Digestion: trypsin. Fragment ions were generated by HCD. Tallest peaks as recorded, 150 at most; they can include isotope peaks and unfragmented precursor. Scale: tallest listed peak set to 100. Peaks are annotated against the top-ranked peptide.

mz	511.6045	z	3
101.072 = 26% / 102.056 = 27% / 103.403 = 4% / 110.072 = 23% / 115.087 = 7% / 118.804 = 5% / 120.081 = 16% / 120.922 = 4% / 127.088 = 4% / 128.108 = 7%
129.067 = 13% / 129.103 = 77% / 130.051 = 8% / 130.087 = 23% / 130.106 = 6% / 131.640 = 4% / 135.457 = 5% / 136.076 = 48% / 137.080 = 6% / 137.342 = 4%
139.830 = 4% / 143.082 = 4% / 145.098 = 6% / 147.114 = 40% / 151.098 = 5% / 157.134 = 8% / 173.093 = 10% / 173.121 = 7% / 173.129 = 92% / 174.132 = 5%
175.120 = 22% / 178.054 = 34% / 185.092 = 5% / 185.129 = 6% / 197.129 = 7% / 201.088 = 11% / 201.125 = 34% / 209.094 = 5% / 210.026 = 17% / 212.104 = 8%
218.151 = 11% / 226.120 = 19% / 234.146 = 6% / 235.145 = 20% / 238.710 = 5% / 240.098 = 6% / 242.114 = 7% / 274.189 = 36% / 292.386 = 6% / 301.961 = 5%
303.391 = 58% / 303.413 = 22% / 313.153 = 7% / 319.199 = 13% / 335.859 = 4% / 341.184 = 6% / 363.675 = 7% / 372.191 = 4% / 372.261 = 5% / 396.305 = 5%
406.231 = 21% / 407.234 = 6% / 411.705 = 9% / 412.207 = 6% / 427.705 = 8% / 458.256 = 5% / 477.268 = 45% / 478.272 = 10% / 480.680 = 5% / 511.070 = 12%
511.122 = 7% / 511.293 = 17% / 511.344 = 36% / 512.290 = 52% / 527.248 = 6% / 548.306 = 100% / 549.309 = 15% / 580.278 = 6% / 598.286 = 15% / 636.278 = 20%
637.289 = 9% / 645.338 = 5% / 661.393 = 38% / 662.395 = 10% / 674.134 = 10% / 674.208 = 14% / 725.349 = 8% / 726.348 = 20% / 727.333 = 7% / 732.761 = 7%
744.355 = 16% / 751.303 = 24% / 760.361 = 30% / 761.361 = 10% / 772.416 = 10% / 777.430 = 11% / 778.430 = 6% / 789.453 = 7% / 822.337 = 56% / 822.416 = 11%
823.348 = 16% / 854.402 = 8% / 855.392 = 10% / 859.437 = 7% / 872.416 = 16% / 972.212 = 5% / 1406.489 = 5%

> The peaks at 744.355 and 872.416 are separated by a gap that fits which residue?
That is a gap of 128.061, so it matches glutamine (Q) (residue mass 128.059).

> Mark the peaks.
147.114 y1 | 218.151 y2 | 319.199 y3 | 406.231 y4 | 477.268 y5 | 548.306 y6 | 661.393 y7 | 789.453 y8 | 744.355 b7 | 872.416 b8 | 129.103 y1-H2O | 130.087 y1-NH3 | 201.125 y2-NH3 | 151.098 y3-H2O(2+) | 772.416 y8-NH3 | 212.104 b2-H2O | 341.184 b3-NH3 | 527.248 b5-NH3 | 598.286 b6-NH3 | 726.348 b7-H2O | 727.333 b7-NH3 | 363.675 b7-H2O(2+) | 854.402 b8-H2O | 855.392 b8-NH3 | 427.705 b8-H2O(2+) | 101.072 a1 | 102.056 imm. E | 130.106 y1-H2O iso1 | 407.234 y4 iso1 | 478.272 y5 iso1 | 549.309 y6 iso1 | 662.395 y7 iso1

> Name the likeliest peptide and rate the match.
QTKGEAEQLAASTAK, 0.99

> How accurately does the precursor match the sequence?
Taking 511.6020 as the calculated m/z, the error equals +4.9 ppm.

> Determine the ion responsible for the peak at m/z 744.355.
Assignment for m/z 744.355: b7, i.e. the first 7 residues (QTKGEAE), charge 1+.

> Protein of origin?
RH51979p (CG1648, Q8IGD2), residues 66 to 80; number of other genes with the same peptide: 2.

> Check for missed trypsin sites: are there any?
The count is 1, after K3.